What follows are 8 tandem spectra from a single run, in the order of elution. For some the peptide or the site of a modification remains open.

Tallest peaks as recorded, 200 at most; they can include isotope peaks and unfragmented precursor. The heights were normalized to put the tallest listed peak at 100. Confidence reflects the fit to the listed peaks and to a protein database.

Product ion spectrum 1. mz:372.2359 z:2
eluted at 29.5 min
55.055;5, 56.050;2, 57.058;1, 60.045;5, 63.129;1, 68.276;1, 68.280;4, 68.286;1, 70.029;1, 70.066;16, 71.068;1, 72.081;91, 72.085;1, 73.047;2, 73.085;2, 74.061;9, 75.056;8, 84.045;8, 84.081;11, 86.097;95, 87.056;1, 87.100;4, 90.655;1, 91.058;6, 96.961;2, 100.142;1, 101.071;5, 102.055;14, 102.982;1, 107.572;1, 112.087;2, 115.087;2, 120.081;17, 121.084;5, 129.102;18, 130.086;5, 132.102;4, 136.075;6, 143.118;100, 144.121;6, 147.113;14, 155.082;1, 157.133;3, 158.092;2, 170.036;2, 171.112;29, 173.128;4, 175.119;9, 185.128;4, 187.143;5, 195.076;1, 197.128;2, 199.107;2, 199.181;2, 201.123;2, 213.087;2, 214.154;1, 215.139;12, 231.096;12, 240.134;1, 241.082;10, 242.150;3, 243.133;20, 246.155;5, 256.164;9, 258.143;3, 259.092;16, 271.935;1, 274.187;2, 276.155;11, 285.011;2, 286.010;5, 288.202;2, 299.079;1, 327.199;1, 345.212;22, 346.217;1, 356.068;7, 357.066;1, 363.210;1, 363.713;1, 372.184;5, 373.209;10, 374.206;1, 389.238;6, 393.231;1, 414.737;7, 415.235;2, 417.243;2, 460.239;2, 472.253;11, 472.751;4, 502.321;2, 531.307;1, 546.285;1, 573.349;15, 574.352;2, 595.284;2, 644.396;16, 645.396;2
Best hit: VAALIQ[Deamidated]K (0.85)
Modifications: deamidation on Q6
Calculated monoisotopic mass: 742.4589 Da
Share of listed intensity explained: 58%
Order taken from the database: none
Identified fragments: imm(V) at 72.081 | imm(V) M+1 at 73.085 | imm(K-NH3) at 84.081 | imm(L/I) at 86.097 | imm(L/I) M+1 at 87.100 | y1-H2O+ at 129.102 | y1-NH3+ at 130.086 | a2+ at 143.118 | a2+ M+1 at 144.121 | y1+ at 147.113 | int. AL-CO at 157.133 | b2+ at 171.112 | int. AL at 185.128 | a3+ at 214.154 | int. IQ[Deamidated]-CO at 215.139 | b3+ at 242.150 | int. IQ[Deamidated] at 243.133 | int. AAL at 256.164 | y2-H2O+ at 258.143 | y2+ at 276.155 | y3+ at 389.238 | y4+ at 502.321 | y6+ at 644.396 | y6+ M+1 at 645.396

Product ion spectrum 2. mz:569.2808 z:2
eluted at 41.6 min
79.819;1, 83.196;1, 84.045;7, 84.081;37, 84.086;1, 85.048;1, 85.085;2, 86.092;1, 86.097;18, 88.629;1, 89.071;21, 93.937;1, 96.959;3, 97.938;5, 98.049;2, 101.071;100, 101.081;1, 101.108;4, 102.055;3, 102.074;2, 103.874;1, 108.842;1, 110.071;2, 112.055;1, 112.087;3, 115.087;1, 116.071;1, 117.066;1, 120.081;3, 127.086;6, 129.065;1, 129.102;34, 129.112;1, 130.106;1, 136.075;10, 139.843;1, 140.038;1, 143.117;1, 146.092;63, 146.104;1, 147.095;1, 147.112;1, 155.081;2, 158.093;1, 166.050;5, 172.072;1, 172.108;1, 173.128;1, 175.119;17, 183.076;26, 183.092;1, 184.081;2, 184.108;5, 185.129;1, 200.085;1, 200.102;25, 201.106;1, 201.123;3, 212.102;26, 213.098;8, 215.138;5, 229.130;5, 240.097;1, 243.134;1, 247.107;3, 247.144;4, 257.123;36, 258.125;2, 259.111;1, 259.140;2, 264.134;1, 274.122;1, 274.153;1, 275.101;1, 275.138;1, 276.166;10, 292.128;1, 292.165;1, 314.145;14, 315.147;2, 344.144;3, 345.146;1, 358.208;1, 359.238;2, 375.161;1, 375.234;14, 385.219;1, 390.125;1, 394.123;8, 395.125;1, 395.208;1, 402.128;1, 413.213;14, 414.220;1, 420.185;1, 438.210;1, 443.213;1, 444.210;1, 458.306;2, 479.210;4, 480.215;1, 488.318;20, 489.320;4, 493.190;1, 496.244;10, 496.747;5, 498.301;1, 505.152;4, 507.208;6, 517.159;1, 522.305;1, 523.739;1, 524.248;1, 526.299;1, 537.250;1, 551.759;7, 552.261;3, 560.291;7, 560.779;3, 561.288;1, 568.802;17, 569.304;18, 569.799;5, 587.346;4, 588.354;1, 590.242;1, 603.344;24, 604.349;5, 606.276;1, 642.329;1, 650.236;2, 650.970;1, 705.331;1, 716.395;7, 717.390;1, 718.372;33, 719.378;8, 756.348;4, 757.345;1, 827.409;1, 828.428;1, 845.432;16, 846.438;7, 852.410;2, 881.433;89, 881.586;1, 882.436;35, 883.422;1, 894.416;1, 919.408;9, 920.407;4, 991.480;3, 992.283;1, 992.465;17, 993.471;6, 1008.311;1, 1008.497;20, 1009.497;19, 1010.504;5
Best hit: [Carbamidomethyl]-AQYDDIVTR (0.75)
Identified fragments: imm(Q-NH3) at 84.045 | imm(Q-NH3) M+1 at 85.048 | imm(L/I) at 86.097 | a1+ at 101.071 | imm(R-NH3) at 112.087 | b1+ at 129.065 | imm(R) at 129.112 | imm(Y) at 136.075 | y1-NH3+ at 158.093 | int. VT-CO at 173.128 | y1+ at 175.119 | int. VT at 201.123 | a2+ at 229.130 | b2-NH3+ at 240.097 | b2+ at 257.123 | b2+ M+1 at 258.125 | y2-NH3+ at 259.140 | int. QY-CO at 264.134 | y2+ at 276.166 | int. QY at 292.128 | int. DDI at 344.144 | int. DDI M+1 at 345.146 | y3-NH3+ at 358.208 | y3+ at 375.234 | int. YDD at 394.123 | int. YDD M+1 at 395.125 | b3+ at 420.185 | int. DDIV at 443.213 | y4+ at 488.318 | y4+ M+1 at 489.320 | y8-H2O++ at 496.244 | y8-H2O++ M+1 at 496.747 | int. YDDI at 507.208 | y5+ at 603.344 | y5+ M+1 at 604.349 | b5+ at 650.236 | y6+ at 718.372 | y6+ M+1 at 719.378 | y7+ at 881.433 | y7+ M+1 at 882.436 | y8-H2O+ at 991.480 | y8-NH3+ at 992.465 | y8-NH3+ M+1 at 993.471

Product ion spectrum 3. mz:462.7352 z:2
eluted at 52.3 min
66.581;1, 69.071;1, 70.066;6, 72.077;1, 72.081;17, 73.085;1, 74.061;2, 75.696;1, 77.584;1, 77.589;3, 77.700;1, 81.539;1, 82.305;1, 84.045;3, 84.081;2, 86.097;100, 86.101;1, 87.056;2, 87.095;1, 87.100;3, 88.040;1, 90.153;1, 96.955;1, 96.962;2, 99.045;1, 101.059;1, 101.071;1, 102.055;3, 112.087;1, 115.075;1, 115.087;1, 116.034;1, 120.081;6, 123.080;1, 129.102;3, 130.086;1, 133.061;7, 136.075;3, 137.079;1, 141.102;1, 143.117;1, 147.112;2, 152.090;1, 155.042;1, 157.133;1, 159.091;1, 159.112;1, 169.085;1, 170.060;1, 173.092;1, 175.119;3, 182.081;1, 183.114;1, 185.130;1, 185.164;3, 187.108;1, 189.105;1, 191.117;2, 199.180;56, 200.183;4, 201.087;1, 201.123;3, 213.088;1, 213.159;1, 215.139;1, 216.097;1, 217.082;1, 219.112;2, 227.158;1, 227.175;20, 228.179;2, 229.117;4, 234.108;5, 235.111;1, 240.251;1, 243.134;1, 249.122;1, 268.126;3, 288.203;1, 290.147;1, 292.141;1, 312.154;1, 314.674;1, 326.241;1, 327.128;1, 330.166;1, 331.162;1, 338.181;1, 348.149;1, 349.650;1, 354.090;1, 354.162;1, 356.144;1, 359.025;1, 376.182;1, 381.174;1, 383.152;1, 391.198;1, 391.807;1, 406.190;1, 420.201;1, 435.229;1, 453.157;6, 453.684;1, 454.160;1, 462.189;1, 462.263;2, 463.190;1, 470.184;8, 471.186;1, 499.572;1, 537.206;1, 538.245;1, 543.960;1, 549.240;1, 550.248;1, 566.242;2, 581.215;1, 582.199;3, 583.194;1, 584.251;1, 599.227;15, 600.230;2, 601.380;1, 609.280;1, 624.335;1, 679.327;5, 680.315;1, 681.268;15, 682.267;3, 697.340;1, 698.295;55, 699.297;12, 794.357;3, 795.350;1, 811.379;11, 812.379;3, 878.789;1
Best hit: none found

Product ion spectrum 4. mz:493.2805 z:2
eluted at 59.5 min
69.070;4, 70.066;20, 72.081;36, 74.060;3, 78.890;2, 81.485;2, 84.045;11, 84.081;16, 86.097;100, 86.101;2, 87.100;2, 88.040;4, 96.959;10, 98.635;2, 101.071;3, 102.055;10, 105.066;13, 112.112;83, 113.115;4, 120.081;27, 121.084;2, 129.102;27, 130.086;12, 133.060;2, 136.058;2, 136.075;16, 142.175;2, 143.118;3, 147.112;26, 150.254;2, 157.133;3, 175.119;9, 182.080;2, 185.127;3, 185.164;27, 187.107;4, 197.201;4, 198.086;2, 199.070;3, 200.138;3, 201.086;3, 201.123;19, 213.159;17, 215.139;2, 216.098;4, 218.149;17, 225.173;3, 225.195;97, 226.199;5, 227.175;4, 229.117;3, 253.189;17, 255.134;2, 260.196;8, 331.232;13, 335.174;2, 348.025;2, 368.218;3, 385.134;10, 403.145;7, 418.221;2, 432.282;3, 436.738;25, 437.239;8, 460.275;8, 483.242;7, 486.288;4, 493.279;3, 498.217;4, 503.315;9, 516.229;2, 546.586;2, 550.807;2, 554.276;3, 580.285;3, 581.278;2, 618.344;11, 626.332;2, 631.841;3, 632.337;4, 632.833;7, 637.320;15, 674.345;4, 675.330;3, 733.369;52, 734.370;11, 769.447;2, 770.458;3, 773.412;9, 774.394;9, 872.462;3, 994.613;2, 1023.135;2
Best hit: no peptide assigned

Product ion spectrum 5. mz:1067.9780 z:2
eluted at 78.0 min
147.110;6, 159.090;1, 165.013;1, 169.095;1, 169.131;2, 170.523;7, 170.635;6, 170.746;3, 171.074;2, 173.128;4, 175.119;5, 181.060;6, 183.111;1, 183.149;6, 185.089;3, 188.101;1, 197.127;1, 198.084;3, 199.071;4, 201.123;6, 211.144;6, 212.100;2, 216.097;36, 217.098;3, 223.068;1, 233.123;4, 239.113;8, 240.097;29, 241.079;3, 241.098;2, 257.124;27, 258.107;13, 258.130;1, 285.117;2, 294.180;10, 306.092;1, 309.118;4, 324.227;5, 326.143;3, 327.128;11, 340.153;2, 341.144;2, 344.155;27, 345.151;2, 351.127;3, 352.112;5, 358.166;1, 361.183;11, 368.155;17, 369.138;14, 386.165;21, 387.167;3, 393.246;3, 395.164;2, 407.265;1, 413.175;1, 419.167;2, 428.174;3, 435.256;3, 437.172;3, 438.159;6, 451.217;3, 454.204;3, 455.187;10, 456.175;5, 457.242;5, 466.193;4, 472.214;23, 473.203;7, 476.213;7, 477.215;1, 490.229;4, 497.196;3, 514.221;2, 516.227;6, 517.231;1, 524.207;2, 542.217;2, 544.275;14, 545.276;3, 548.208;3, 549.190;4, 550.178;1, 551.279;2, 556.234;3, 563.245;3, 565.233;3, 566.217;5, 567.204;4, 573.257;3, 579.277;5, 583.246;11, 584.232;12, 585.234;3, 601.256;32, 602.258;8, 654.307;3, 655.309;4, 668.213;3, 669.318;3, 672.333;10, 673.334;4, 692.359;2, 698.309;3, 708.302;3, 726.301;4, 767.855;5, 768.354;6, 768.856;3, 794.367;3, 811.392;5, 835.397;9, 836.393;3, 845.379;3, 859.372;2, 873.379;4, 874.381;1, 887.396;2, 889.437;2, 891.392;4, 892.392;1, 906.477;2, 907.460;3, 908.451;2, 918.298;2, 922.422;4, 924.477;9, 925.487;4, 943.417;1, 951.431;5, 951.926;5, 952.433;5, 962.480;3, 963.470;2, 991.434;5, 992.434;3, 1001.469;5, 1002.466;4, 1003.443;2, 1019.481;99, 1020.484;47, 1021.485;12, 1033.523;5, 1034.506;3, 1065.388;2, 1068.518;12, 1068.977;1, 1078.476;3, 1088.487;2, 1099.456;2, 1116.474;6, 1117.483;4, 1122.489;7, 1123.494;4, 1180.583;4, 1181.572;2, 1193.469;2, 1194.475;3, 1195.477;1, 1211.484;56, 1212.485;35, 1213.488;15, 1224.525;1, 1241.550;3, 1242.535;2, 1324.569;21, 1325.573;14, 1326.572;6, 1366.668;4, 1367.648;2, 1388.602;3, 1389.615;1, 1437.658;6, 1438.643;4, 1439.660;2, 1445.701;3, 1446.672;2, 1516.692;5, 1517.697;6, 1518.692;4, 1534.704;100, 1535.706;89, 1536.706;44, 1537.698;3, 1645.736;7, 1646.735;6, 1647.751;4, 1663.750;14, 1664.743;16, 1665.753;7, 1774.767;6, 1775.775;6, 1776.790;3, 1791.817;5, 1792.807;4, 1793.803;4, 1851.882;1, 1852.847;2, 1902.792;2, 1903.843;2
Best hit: unassigned

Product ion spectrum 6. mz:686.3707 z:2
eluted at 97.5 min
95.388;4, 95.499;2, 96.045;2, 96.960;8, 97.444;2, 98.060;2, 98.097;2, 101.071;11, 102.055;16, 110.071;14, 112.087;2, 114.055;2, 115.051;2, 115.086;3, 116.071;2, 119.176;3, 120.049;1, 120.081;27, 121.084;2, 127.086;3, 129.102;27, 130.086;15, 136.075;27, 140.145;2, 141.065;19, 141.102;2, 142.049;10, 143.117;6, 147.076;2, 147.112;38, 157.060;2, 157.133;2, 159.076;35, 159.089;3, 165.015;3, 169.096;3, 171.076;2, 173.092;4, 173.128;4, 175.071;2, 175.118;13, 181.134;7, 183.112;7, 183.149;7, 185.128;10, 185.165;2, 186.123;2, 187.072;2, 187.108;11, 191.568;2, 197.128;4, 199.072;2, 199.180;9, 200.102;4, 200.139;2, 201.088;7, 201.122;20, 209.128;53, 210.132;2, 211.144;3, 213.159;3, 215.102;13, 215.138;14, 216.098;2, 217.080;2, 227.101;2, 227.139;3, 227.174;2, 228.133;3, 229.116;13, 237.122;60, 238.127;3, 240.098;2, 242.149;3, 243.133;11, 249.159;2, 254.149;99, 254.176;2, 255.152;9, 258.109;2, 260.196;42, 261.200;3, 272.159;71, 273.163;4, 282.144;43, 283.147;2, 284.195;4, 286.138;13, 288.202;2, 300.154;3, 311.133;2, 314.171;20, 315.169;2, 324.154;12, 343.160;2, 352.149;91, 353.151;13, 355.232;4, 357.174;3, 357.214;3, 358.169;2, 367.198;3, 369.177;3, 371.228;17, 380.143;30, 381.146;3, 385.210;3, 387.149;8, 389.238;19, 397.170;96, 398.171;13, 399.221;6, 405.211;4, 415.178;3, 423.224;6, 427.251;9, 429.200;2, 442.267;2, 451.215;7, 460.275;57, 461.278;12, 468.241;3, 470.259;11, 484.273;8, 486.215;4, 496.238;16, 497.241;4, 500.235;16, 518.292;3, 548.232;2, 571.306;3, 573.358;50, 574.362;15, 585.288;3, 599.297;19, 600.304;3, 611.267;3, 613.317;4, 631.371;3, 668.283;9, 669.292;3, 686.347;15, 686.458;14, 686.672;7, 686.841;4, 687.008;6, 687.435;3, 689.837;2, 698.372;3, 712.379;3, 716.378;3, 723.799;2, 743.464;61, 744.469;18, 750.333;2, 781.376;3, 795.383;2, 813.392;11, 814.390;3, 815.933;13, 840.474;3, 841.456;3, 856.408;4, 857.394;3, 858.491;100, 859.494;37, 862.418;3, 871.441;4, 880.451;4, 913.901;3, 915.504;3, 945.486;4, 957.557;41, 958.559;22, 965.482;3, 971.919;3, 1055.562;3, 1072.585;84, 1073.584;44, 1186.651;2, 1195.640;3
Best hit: E[Carbamidomethyl]LDVDGIIAEIK (0.55)
Identified fragments: imm(E) at 102.055 | y1-H2O+ at 129.102 | y1-NH3+ at 130.086 | y1+ at 147.112 | int. IA-CO at 157.133 | a1+ at 159.076 | int. AE-CO at 173.092 | int. IA at 185.128 | int. DV-CO at 187.108 | int. II-CO at 199.180 | int. AE at 201.088 | int. LD-CO at 201.122 | int. DV at 215.102 | int. EI-CO at 215.138 | int. II at 227.174 | int. LD at 229.116 | int. EI at 243.133 | y2+ at 260.196 | y2+ M+1 at 261.200 | a2+ at 272.159 | a2+ M+1 at 273.163 | b2-H2O+ at 282.144 | b2-H2O+ M+1 at 283.147 | int. GII at 284.195 | int. DGI at 286.138 | b2+ at 300.154 | int. IAE at 314.171 | int. GIIA at 355.232 | y3-H2O+ at 371.228 | int. VDGI at 385.210 | int. DVDG at 387.149 | y3+ at 389.238 | b3-H2O+ at 397.170 | b3-H2O+ M+1 at 398.171 | int. DGII at 399.221 | b3+ at 415.178 | int. IIAE at 427.251 | y4-H2O+ at 442.267 | y4+ at 460.275 | y4+ M+1 at 461.278 | b4-H2O+ at 496.238 | b4-H2O+ M+1 at 497.241 | y5+ at 573.358 | y5+ M+1 at 574.362 | b5-H2O+ at 611.267 | b6-H2O+ at 668.283 | b6-H2O+ M+1 at 669.292 | y7+ at 743.464 | y7+ M+1 at 744.469 | b7-H2O+ at 781.376 | y8-H2O+ at 840.474 | y8-NH3+ at 841.456 | y8+ at 858.491 | y8+ M+1 at 859.494 | y9+ at 957.557 | y9+ M+1 at 958.559 | b9-H2O+ at 965.482 | y10-NH3+ at 1055.562 | y10+ at 1072.585 | y10+ M+1 at 1073.584

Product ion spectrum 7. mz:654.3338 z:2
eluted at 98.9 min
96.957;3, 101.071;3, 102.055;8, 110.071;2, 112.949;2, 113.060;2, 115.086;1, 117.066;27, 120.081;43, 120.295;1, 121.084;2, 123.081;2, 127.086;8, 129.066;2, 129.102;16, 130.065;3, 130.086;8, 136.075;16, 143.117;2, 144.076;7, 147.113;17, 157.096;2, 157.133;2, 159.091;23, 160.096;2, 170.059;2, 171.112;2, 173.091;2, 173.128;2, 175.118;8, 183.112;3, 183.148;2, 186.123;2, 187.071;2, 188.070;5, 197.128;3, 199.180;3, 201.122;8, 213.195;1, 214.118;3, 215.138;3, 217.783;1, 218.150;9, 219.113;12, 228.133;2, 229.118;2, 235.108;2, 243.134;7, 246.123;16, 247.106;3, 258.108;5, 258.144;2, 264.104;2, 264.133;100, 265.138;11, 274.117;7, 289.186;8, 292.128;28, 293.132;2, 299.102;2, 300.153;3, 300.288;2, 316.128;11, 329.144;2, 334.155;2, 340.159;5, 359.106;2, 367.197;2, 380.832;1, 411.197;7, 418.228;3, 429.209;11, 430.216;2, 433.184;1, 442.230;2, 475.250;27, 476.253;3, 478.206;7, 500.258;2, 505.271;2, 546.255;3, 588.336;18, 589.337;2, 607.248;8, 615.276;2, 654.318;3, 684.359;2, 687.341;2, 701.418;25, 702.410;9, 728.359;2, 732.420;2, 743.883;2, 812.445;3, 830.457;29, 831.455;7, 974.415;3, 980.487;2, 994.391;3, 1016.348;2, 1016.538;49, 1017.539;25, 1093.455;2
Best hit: [Carbamidomethyl]-SFWELIGEAAK (0.70)
Identified fragments: imm(E) at 102.055 | a1+ at 117.066 | imm(F) at 120.081 | imm(F) M+1 at 121.084 | y1-H2O+ at 129.102 | y1-NH3+ at 130.086 | int. IG-CO at 143.117 | y1+ at 147.113 | imm(W) at 159.091 | imm(W) M+1 at 160.096 | int. IG at 171.112 | int. GE at 187.071 | y2-NH3+ at 201.122 | int. EL-CO at 215.138 | y2+ at 218.150 | int. EL at 243.134 | int. GEA at 258.108 | a2+ at 264.133 | a2+ M+1 at 265.138 | b2-H2O+ at 274.117 | y3+ at 289.186 | b2+ at 292.128 | b2+ M+1 at 293.132 | int. IGE at 300.153 | int. WE at 316.128 | int. GEAA at 329.144 | int. FW at 334.155 | y4+ at 418.228 | int. WEL at 429.209 | int. WEL M+1 at 430.216 | y5+ at 475.250 | y5+ M+1 at 476.253 | b3+ at 478.206 | y9-NH3++ at 500.258 | y6+ at 588.336 | y6+ M+1 at 589.337 | b4+ at 607.248 | y7+ at 701.418 | y8-H2O+ at 812.445 | y8+ at 830.457 | y8+ M+1 at 831.455 | y9+ at 1016.538 | y9+ M+1 at 1017.539

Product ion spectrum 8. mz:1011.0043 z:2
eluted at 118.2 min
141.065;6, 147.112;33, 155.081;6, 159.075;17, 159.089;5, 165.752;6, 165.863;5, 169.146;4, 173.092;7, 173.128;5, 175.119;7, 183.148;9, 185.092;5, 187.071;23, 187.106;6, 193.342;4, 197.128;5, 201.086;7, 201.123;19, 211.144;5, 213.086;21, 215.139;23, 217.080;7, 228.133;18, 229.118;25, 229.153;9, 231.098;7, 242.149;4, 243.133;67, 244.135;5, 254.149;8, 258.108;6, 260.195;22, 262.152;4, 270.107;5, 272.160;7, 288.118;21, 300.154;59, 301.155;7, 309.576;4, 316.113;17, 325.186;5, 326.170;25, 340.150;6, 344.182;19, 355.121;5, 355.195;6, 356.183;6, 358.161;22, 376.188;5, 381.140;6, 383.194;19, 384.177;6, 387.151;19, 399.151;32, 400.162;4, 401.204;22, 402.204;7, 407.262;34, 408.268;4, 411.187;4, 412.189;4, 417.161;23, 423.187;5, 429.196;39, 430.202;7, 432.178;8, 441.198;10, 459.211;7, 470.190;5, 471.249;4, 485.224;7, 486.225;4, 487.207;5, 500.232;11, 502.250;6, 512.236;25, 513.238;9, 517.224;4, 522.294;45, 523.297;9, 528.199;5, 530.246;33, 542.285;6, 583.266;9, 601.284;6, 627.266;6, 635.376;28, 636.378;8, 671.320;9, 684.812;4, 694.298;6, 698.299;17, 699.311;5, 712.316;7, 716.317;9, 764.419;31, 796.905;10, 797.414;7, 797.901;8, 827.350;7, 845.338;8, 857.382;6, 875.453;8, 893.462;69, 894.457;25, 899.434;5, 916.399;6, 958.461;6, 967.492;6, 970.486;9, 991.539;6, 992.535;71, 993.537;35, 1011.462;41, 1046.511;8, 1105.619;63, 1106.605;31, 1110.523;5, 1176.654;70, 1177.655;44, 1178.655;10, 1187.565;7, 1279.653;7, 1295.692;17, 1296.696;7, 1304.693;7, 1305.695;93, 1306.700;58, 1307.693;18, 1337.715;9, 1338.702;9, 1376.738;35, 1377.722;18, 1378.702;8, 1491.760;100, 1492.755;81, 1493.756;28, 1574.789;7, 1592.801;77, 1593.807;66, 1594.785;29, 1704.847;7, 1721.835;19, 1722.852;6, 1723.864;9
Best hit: ADLETN[Deamidated]AEALVQ[Deamidated]EIDFLK (0.99)
Modifications: deamidation on N6 and deamidation on Q12
Calculated monoisotopic mass: 2019.9888 Da
Share of listed intensity explained: 77%
Order taken from the database: A1-D2
Identified fragments: y1+ at 147.112 | a2+ at 159.075 | int. AE-CO at 173.092 | b2+ at 187.071 | int. AE at 201.086 | int. DL-CO at 201.123 | int. ET-H2O at 213.086 | int. LE-CO at 215.139 | int. TN[Deamidated] at 217.080 | int. DL at 229.118 | int. ET at 231.098 | int. LE at 243.133 | int. LE M+1 at 244.135 | y2+ at 260.195 | int. TN[Deamidated]A-H2O at 270.107 | a3+ at 272.160 | int. TN[Deamidated]A at 288.118 | b3+ at 300.154 | b3+ M+1 at 301.155 | int. N[Deamidated]AE at 316.113 | int. LET-H2O at 326.170 | int. DLE-H2O at 340.150 | int. LET at 344.182 | int. DLE at 358.161 | int. IDF at 376.188 | int. N[Deamidated]AEA at 387.151 | a4+ at 401.204 | a4+ M+1 at 402.204 | y3+ at 407.262 | y3+ M+1 at 408.268 | b4-H2O+ at 411.187 | int. ETN[Deamidated]A at 417.161 | b4+ at 429.196 | b4+ M+1 at 430.202 | int. DLET at 459.211 | int. Q[Deamidated]EID at 487.207 | a5+ at 502.250 | b5-H2O+ at 512.236 | b5-H2O+ M+1 at 513.238 | y4+ at 522.294 | y4+ M+1 at 523.297 | b5+ at 530.246 | b6-H2O+ at 627.266 | y5+ at 635.376 | y5+ M+1 at 636.378 | b7-H2O+ at 698.299 | b7+ at 716.317 | y6+ at 764.419 | y14++ at 796.905 | y14++ M+1 at 797.414 | b8-H2O+ at 827.350 | b8+ at 845.338 | y7-H2O+ at 875.453 | y7+ at 893.462 | y7+ M+1 at 894.457 | b9+ at 916.399 | y8+ at 992.535 | y8+ M+1 at 993.537 | y9+ at 1105.619 | b11-H2O+ at 1110.523 | y10+ at 1176.654 | y10+ M+1 at 1177.655 | y10+ M+2 at 1178.655 | y11+ at 1305.695 | y11+ M+1 at 1306.700 | y11+ M+2 at 1307.693 | y12+ at 1376.738 | y13+ at 1491.760 | y13+ M+1 at 1492.755 | y13+ M+2 at 1493.756 | y14-H2O+ at 1574.789 | y14+ at 1592.801 | y14+ M+1 at 1593.807 | y15-NH3+ at 1704.847 | y15+ at 1721.835 | y15+ M+1 at 1722.852 | y15+ M+2 at 1723.864

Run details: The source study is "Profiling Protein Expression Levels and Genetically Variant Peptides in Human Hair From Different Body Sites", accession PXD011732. Sample organism: Homo sapiens. Peptides were generated by digestion with trypsin. Spectra were recorded on Q Exactive using HCD fragmentation.